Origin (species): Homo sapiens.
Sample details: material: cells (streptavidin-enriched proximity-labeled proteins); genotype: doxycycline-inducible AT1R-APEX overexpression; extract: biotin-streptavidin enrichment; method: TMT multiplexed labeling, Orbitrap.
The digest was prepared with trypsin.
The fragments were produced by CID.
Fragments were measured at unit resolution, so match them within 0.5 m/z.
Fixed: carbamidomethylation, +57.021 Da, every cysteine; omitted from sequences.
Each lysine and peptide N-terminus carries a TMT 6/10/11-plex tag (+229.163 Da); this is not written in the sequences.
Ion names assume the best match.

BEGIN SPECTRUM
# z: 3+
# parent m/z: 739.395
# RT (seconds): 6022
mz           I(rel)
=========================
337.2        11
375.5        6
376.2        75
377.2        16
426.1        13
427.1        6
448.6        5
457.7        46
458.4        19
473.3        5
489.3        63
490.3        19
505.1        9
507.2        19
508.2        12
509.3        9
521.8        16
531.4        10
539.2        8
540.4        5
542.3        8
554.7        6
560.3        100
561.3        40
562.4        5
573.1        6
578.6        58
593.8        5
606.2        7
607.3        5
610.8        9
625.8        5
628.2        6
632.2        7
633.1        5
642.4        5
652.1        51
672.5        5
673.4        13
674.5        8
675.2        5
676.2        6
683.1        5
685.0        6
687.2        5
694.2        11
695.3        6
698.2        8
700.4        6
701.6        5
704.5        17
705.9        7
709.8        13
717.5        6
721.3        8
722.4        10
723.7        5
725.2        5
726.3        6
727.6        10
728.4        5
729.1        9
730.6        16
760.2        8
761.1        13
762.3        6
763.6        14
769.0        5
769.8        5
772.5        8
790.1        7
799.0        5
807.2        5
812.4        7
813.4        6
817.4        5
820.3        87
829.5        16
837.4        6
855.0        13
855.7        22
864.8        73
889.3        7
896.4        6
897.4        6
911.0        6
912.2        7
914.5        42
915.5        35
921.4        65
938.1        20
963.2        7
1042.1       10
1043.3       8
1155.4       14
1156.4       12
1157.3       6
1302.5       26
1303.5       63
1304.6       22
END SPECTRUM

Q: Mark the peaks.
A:
560.3  y3
376.2  y1
864.8  b13^2
921.4  b14^2
489.3  y2
578.6  b7^2
652.1  b8^2
457.7  y7^2
914.5  y7
561.3  y3 isotope
1302.5  b8
490.3  y2 isotope
377.2  y1 isotope
1155.4  b7
673.4  y4
1156.4  b7 isotope
337.2  y4^2
531.4  y8^2
729.1  b10^2
542.3  y3-18
817.4  y6

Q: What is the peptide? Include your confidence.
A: CQFMDMLFPGSIALK (99%)

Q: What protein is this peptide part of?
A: Microtubule-associated protein RP/EB family member 1 (MAPRE1, Q15691), residues 45 to 59.